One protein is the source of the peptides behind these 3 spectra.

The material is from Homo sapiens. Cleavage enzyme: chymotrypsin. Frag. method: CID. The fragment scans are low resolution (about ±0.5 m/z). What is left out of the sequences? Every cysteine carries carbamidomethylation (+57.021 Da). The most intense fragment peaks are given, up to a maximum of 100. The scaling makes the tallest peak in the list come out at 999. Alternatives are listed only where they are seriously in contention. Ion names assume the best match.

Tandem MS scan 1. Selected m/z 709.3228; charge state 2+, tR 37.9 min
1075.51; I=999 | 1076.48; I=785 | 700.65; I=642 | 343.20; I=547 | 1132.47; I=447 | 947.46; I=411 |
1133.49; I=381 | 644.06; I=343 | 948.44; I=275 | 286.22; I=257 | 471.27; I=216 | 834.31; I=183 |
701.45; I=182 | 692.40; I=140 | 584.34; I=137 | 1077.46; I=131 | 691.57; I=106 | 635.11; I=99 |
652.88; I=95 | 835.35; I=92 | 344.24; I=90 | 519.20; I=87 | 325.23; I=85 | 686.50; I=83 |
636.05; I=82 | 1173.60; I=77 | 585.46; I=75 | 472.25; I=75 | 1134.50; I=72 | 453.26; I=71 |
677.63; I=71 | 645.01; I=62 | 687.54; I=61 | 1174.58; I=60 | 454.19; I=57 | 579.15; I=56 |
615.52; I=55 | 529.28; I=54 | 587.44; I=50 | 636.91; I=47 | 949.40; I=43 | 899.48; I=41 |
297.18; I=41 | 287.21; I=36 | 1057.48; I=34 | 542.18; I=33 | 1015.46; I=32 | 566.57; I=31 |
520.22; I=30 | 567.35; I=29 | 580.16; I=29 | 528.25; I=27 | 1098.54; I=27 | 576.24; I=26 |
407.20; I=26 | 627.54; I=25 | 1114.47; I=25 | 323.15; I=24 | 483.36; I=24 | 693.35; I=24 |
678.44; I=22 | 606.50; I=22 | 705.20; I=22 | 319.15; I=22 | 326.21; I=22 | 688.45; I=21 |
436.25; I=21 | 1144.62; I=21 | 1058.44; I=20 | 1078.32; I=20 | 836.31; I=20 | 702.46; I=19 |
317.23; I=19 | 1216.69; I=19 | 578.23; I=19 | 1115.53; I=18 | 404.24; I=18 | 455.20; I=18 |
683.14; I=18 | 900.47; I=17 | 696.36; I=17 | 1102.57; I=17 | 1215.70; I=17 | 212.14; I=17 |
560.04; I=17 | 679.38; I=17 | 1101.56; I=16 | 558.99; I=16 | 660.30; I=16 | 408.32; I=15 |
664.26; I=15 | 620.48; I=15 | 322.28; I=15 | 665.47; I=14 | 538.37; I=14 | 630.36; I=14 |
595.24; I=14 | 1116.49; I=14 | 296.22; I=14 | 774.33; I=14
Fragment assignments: 286.22: y_3 | 343.20: y_4 | 471.27: y_5 | 584.34: y_6 | 899.48: y_9 | 519.20: b_4 | 576.24: b_5 | 705.20: b_6 | 834.31: b_7 | 947.46: b_8 | 1075.51: b_9 | 1132.47: b_10 | 644.06: b_12^2 | 325.23: y_4-18 | 453.26: y_5-18 | 1057.48: b_9-18 | 1114.47: b_10-18 | 700.65: p-18^2 | 472.25: y_5 M+1 | 520.22: b_4 M+1 | 835.35: b_7 M+1 | 900.47: y_9 M+1 | 948.44: b_8 M+1 | 1076.48: b_9 M+1 | 1133.49: b_10 M+1
Assignment: RCSDGEELQGPGL (confidence 0.99)

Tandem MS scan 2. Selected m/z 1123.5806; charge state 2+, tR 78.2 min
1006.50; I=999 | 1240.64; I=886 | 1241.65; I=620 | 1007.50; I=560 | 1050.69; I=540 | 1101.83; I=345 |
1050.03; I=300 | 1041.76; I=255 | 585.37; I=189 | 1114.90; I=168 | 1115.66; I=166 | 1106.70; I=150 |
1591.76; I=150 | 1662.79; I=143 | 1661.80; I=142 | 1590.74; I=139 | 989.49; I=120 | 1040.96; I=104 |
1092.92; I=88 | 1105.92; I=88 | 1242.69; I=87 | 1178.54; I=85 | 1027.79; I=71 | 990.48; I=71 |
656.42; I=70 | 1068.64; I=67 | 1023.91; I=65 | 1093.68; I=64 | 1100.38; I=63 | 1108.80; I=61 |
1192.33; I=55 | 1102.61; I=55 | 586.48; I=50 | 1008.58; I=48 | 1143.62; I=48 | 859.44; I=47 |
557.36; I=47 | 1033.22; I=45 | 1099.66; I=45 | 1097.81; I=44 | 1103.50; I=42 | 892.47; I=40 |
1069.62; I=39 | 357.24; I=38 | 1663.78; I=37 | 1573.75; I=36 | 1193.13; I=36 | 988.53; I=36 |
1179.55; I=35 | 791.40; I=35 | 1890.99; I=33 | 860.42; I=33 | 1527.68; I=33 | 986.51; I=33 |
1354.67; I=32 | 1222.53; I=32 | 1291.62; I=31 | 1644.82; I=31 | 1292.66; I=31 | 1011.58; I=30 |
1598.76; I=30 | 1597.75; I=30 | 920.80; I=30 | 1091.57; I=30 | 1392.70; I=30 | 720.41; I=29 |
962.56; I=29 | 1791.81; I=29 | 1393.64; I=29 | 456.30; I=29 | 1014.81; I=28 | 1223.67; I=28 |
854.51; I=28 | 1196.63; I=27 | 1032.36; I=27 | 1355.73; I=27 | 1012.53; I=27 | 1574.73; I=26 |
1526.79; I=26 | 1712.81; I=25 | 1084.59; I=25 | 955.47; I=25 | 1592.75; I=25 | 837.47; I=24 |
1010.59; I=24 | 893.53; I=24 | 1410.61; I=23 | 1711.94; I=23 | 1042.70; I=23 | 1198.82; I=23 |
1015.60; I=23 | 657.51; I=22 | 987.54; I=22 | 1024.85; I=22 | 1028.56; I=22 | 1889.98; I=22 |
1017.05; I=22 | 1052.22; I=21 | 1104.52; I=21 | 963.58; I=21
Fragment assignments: 720.41: y_6 | 791.40: y_7 | 892.47: y_8 | 1006.50: y_9 | 1178.54: y_11 | 1291.62: y_12 | 1392.70: y_13 | 1590.74: y_15 | 1661.80: y_16 | 1889.98: y_18 | 357.24: b_3 | 456.30: b_4 | 585.37: b_5 | 656.42: b_6 | 854.51: b_8 | 955.47: b_9 | 1068.64: b_10 | 1240.64: b_12 | 1354.67: b_13 | 1526.79: b_15 | 1597.75: b_16 | 1711.94: b_17 | 1040.96: b_20^2 | 988.53: y_9-18 | 989.49: y_9-17 | 1573.75: y_15-17 | 1644.82: y_16-17 | 837.47: b_8-17 | 1050.69: b_10-18 | 557.36: a_5 | 1114.90: p-18^2 | 586.48: b_5 M+1 | 657.51: b_6 M+1 | 893.53: y_8 M+1 | 990.48: y_9-17 M+1 | 1007.50: y_9 M+1 | 1069.62: b_10 M+1 | 1179.55: y_11 M+1 | 1241.65: b_12 M+1 | 1292.66: y_12 M+1 | 1355.73: b_13 M+1 | 1393.64: y_13 M+1 | 1574.73: y_15-17 M+1 | 1591.76: y_15 M+1 | 1598.76: b_16 M+1 | 1662.79: y_16 M+1 | 1712.81: b_17 M+1
Assignment: SLRVEAPTTLGDNTAANNVRF (confidence 0.99)

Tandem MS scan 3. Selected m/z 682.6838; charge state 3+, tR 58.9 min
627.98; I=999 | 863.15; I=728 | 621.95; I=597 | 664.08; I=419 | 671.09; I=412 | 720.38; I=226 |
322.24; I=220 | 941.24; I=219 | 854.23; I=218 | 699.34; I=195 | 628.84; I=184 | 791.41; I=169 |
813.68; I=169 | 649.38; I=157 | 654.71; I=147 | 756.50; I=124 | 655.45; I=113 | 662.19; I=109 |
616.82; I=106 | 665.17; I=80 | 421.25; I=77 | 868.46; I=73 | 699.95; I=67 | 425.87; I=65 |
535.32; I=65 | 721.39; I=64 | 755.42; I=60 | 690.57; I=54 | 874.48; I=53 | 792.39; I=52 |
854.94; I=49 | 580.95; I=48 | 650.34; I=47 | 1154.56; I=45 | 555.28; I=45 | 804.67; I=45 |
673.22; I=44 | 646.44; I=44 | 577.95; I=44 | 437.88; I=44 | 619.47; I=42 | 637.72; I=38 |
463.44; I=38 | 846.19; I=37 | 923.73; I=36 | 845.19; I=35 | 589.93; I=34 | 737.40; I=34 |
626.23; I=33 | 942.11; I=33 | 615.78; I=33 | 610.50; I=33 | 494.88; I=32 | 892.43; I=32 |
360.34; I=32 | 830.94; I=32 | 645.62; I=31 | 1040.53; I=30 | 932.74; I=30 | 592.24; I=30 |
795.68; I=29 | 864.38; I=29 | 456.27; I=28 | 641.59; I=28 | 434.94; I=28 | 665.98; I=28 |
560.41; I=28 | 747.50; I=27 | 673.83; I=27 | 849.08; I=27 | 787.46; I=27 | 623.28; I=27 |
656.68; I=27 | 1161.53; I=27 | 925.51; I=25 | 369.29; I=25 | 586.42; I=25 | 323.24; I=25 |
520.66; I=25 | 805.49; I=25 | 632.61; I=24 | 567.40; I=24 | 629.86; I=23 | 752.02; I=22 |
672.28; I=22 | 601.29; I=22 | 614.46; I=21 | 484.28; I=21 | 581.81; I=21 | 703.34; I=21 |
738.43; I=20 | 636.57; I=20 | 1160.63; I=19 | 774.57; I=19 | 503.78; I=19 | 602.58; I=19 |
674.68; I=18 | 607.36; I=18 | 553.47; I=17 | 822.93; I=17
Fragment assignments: 322.24: y_2 | 421.25: y_3 | 649.38: y_5 | 720.38: y_6 | 791.41: y_7 | 892.43: y_8 | 456.27: b_4 | 755.42: b_7 | 868.46: b_8 | 925.51: b_9 | 1040.53: b_10 | 1154.56: b_11 | 664.08: b_13^2 | 699.34: b_14^2 | 756.50: b_15^2 | 813.68: b_16^2 | 863.15: b_17^2 | 941.24: b_18^2 | 627.98: b_18^3 | 874.48: y_8-18 | 737.40: b_7-18 | 854.23: b_17-18^2 | 650.34: y_5 M+1 | 721.39: y_6 M+1 | 792.39: y_7 M+1
Assignment: RVEAPTTLGDNTAANNVRF (confidence 0.99)

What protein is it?
Vitelline membrane outer layer protein 1 homolog (VMO1, Q7Z5L0).

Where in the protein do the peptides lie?
SLRVEAPTTLGDNTAANNVRF (124-144), RVEAPTTLGDNTAANNVRF (126-144), RCSDGEELQGPGL (145-157).

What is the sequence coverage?
A total of 34 of 202 residues (17%).